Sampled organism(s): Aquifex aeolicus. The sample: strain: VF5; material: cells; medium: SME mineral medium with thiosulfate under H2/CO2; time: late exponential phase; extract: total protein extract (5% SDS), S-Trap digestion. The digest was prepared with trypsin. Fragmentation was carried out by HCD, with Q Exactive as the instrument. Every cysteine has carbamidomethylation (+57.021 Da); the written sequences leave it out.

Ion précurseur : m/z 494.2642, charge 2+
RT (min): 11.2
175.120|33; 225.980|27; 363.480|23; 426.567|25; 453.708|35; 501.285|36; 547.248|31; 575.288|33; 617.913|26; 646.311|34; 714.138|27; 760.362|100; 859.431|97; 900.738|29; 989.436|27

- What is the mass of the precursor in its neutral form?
  Multiplying (m/z − 1.00728) by 2 gives a neutral mass of 986.514 Da.

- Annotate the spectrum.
  175.120 -> y1 +R, 547.248 -> y4 +ENE, 760.362 -> y6 +NV, 859.431 -> y7 +V

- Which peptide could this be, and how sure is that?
  1. KVNVENER, 0.99

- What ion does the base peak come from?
  Peak at m/z 760.362, assigned y6: the last 6 residues (NVENER), charge 1+.

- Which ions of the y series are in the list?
  y1, y4, y6 and y7.

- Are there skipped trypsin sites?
  1; cleavage was missed after K1.

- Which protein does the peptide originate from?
  Flavocytochrome C sulfide dehydrogenase (dhsU, O66598), residues 408 to 415.